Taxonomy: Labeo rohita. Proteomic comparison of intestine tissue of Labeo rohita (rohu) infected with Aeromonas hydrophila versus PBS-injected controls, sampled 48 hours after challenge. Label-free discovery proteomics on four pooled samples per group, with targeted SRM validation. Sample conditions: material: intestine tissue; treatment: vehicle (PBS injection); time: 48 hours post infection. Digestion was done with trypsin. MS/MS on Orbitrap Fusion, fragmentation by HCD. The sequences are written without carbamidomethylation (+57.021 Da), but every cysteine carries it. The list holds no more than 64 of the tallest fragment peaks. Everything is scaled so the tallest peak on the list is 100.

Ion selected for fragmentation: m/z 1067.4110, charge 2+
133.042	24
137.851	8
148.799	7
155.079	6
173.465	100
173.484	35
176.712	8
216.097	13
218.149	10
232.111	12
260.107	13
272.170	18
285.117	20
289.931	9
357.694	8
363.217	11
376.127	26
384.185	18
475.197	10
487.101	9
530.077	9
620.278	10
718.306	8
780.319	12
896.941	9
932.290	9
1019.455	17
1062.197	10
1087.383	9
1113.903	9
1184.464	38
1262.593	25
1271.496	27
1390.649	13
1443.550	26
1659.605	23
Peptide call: NTCVSEGDSPFCCSADEAK (firm)
Mods: only the fixed ones; Chemical formula: C83H128N24O36S3; Calculated mass: 2132.8085 Da; Intensity explained: 35%; Cleavages seen: 9 of 18; Neutral mass: 2132.807 Da
Fragment annotation:
133.042	24 = imm. C(cam)
137.851	8 = unassigned
148.799	7 = unassigned
155.079	6 = unassigned
173.465	100 = unassigned
173.484	35 = unassigned
176.712	8 = unassigned
216.097	13 = b_2
218.149	10 = y_2
232.111	12 = unassigned
260.107	13 = unassigned
272.170	18 = unassigned
285.117	20 = unassigned
289.931	9 = unassigned
357.694	8 = unassigned
363.217	11 = unassigned
376.127	26 = b_3
384.185	18 = unassigned
475.197	10 = b_4
487.101	9 = unassigned
530.077	9 = unassigned
620.278	10 = y_6
718.306	8 = unassigned
780.319	12 = y_7
896.941	9 = unassigned
932.290	9 = unassigned
1019.455	17 = unassigned
1062.197	10 = unassigned
1087.383	9 = unassigned
1113.903	9 = unassigned
1184.464	38 = y_10
1262.593	25 = unassigned
1271.496	27 = y_11
1390.649	13 = unassigned
1443.550	26 = y_13
1659.605	23 = y_15